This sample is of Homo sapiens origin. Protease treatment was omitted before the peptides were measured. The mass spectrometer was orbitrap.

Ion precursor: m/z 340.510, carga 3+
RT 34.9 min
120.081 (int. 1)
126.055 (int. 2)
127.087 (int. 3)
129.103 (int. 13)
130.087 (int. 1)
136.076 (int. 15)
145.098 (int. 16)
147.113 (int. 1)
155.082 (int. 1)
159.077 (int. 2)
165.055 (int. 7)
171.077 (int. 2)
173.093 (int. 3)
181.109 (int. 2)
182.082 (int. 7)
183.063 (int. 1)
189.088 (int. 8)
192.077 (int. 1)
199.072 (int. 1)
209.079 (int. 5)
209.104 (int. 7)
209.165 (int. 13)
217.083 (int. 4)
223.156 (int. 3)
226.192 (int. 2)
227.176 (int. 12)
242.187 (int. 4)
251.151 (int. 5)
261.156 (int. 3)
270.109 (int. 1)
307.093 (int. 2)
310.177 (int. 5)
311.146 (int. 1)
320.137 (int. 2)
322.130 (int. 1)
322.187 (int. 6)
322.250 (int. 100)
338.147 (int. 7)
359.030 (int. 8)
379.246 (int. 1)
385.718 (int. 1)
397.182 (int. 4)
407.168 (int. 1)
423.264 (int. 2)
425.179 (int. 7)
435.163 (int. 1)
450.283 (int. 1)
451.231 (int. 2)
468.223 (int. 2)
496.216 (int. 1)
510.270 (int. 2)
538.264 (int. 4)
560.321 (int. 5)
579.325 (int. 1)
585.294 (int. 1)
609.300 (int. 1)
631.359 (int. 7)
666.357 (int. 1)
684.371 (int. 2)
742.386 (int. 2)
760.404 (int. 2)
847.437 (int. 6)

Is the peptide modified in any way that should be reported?
No modifications to list.

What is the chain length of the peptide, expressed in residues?
9 residues.

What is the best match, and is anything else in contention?
TASEAHLKY (0.99)

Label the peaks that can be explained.
136.076 imm(Y), 145.098 a2, 155.082 b2-H2O, 173.093 b2, 182.082 y1, 310.177 y2, 320.137 internal EAH-H2O, 322.187 internal AHL, 338.147 internal EAH, 379.246 internal HLK, 423.264 y3, 425.179 internal SEAH, 450.283 internal AHLK, 451.231 y8-NH3++, 560.321 y4, 631.359 y5, 742.386 y6-H2O, 760.404 y6, 847.437 y7

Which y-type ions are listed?
y1, y2, y3, y4, y5, y6 and y7.

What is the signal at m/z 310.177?
The signal at m/z 310.177 corresponds to y2, namely the last 2 residues (KY), charge 1+.